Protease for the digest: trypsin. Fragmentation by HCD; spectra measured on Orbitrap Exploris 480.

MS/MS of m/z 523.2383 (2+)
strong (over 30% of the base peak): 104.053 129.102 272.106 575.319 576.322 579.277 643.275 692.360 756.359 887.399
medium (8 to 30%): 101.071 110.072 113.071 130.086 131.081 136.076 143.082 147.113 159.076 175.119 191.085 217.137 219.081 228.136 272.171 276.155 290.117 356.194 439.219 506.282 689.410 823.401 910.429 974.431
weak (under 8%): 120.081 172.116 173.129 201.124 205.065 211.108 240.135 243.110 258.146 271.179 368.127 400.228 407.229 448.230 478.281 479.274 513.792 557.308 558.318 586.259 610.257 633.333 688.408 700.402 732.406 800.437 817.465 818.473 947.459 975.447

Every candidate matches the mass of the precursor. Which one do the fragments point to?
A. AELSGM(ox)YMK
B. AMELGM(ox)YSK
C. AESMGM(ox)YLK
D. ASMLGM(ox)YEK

Selected: D, ASMLGM(ox)YEK.

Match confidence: 0.99
Ions assigned: 147.11 (y1) | 276.16 (y2) | 439.22 (y3) | 586.26 (y4) | 643.28 (y5) | 756.36 (y6) | 887.40 (y7) | 974.43 (y8) | 159.08 (b2) | 290.12 (b3) | 129.10 (y1-18) | 130.09 (y1-17) | 258.15 (y2-18) | 579.28 (y5-64) | 692.36 (y6-64) | 823.40 (y7-64) | 910.43 (y8-64) | 272.11 (b3-18) | 131.08 (a2) | 191.09 (internal SM-28) | 205.07 (internal GM(ox)) | 219.08 (internal SM) | 368.13 (internal GM(ox)Y) | 104.05 (Imm-M) | 136.08 (Imm-Y)